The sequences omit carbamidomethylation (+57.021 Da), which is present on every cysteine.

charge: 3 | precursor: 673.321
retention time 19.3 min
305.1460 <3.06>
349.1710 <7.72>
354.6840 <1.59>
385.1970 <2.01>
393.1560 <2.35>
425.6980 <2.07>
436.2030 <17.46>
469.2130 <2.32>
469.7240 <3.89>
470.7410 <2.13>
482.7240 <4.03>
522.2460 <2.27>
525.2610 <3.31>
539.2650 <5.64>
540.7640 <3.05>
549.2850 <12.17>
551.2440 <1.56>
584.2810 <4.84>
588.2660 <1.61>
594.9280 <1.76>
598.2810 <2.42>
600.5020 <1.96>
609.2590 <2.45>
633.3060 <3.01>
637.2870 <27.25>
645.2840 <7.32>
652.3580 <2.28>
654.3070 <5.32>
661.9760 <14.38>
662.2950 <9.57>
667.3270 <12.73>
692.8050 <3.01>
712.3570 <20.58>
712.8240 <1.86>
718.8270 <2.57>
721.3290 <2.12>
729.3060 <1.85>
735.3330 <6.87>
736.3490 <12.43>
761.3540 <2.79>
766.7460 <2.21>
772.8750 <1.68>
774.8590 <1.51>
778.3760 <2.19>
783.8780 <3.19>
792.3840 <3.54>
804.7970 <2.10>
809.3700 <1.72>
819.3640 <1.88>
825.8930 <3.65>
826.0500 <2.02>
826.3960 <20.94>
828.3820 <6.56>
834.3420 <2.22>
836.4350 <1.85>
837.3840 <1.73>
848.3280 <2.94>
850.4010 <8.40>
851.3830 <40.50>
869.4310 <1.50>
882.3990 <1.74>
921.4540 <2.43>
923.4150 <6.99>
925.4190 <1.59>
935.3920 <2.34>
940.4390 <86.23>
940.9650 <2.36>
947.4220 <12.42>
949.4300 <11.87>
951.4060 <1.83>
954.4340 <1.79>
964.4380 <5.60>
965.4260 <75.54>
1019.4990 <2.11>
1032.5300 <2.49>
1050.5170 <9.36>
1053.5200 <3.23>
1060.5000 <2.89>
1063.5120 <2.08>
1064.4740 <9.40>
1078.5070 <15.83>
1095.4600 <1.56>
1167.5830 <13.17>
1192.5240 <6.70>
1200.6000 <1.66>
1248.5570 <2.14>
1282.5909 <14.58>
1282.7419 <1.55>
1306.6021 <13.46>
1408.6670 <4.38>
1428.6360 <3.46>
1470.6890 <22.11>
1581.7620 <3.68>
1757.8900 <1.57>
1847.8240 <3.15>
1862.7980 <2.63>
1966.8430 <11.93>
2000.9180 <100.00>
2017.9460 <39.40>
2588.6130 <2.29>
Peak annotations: {"y3+": 349.1710, "y4+": 436.2030, "y5+": 549.2850, "y10++": 584.2810, "b10-NH3++": 588.2660, "b5+": 637.2870, "b11-NH3++": 645.2840, "y6+": 712.3570, "b12++": 735.3330, "b6+": 736.3490, "y13++": 772.8750, "y7-NH3+": 809.3700, "y7+": 826.3960, "b7-NH3+": 834.3420, "b7+": 851.3830, "y8-NH3+": 923.4150, "y8+": 940.4390, "b8-H2O+": 947.4220, "b8+": 965.4260, "a9+": 1050.5170, "y9+": 1053.5200, "b9-H2O+": 1060.5000, "b9+": 1078.5070, "y10+": 1167.5830, "y11+": 1282.5909, "b11+": 1306.6021, "prec+": 2017.9460}
Leading candidate: HHQAYVN(+0.98)NINNYISSDK (more likely than not); or HHQAYVNN(+0.98)INNYISSDK (less likely)
Protein match: Superoxide dismutase (MnSOD1a, Q4TUC7) | Taxon: Phytophthora nicotianae | Precursor neutral mass: 2016.941 Da

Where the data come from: The analysed material came from Phytophthora nicotianae. Sample conditions: material: zoospore flagella membrane fraction; time: zoospore stage; medium: V8 liquid medium, then 2% water agar for 7 days, zoospores released in water; extract: membrane-enriched (Mem-PER), SDS-PAGE gel band in-gel tryptic digest. Digestion was done with trypsin. The data come from timsTOF Pro.